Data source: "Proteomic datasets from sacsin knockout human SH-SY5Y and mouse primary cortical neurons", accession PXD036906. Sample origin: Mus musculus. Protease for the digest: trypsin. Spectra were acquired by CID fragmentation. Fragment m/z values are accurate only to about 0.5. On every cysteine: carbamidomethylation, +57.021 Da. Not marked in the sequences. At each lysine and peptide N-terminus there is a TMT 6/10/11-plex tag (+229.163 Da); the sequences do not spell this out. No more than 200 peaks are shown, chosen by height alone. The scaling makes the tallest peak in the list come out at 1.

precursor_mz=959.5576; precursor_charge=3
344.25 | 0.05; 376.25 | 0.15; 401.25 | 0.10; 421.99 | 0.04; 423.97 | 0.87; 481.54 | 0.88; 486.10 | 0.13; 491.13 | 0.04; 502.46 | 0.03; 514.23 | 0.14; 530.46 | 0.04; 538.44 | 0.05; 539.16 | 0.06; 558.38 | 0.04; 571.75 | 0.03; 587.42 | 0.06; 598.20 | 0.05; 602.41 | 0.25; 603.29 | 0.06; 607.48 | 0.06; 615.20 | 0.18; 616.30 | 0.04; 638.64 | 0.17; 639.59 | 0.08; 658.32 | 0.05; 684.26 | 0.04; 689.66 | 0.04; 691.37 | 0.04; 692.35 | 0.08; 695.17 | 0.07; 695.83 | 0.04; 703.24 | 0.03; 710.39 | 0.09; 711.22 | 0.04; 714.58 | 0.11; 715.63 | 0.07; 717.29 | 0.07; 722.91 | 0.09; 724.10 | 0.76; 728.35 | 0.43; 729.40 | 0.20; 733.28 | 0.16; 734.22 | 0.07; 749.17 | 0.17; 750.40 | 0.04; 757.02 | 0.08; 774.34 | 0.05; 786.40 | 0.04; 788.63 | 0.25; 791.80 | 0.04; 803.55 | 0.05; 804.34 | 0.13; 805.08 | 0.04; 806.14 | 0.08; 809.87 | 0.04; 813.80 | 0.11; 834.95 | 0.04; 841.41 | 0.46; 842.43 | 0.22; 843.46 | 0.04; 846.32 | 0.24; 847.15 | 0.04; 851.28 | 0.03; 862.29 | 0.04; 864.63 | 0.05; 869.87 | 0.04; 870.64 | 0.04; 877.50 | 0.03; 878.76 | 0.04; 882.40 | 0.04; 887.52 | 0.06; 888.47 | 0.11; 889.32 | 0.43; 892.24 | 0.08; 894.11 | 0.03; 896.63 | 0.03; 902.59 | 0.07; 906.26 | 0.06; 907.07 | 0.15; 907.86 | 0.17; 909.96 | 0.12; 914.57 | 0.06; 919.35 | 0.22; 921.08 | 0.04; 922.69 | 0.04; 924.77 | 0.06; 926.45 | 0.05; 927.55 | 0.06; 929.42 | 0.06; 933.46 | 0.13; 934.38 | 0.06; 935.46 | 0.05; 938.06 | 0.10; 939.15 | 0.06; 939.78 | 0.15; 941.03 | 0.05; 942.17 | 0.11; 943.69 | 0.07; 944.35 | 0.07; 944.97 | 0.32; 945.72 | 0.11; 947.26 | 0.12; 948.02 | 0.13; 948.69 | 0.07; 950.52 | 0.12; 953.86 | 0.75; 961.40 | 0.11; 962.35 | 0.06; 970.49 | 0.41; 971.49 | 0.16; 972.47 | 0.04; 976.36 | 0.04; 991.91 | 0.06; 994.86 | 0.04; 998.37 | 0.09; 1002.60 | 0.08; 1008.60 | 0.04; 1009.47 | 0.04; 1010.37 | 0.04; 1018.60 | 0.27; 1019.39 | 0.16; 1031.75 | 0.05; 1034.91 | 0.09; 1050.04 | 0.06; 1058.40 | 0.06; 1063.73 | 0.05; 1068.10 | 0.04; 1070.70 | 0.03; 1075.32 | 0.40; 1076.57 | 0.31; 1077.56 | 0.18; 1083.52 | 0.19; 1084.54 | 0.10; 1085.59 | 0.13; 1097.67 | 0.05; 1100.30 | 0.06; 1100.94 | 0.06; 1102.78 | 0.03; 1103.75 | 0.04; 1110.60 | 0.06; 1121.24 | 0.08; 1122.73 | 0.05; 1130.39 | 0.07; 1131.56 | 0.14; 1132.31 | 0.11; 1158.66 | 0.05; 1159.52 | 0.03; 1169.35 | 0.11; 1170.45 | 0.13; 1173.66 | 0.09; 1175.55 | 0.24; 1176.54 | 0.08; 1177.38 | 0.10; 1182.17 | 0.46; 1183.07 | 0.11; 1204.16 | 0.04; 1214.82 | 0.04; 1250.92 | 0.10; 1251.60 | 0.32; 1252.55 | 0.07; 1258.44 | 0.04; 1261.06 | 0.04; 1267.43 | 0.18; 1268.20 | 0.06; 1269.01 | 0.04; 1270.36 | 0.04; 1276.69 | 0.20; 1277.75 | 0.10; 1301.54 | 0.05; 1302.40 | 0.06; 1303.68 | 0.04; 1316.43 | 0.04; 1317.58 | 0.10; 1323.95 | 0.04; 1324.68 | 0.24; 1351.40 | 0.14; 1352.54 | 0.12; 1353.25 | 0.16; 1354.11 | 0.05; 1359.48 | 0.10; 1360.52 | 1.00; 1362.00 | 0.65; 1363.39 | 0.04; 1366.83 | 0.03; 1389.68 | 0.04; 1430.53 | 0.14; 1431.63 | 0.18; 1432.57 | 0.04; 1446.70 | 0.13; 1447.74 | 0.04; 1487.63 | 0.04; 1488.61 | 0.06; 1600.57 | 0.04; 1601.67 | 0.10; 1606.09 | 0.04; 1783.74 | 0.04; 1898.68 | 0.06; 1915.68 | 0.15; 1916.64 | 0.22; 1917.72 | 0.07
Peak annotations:
376.25: y1
423.97: y3 2+
481.54: y4 2+
1076.57: y5
1175.55: y6
1276.69: y7
1446.70: y9
724.10: y9 2+
1018.60: y13 2+
1075.32: y14 2+
1131.56: y15 2+
1182.17: y16 2+
1267.43: y18 2+
401.25: b2
514.23: b3
615.20: b4
728.35: b5
841.41: b6
970.49: b7
1083.52: b8
1301.54: b9
1487.63: b11
1251.60: b18 2+
1158.66: y6-NH3
888.47: y11-H2O 2+
944.97: y12-H2O 2+
710.39: b5-H2O
788.63: y10 2+ or y16 3+
616.30: b4 iso1
711.22: b5-H2O iso1
729.40: b5 iso1
842.43: b6 iso1
971.49: b7 iso1
1077.56: y5 iso1
1084.54: b8 iso1
1159.52: y6-NH3 iso1
1176.54: y6 iso1
1277.75: y7 iso1
1447.74: y9 iso1
Possible identities:
1) NGLTLIELW[+31.9898]EGLTVDDIKK, fairly confident
PTMs: dioxidation on W9 | Chemical formula: C122[13C]12H221N26[15N]3O39 | Explained intensity: 39% | Bond coverage: 17 of 18 | Taxon: Mus musculus | Order taken from the database: I17-K18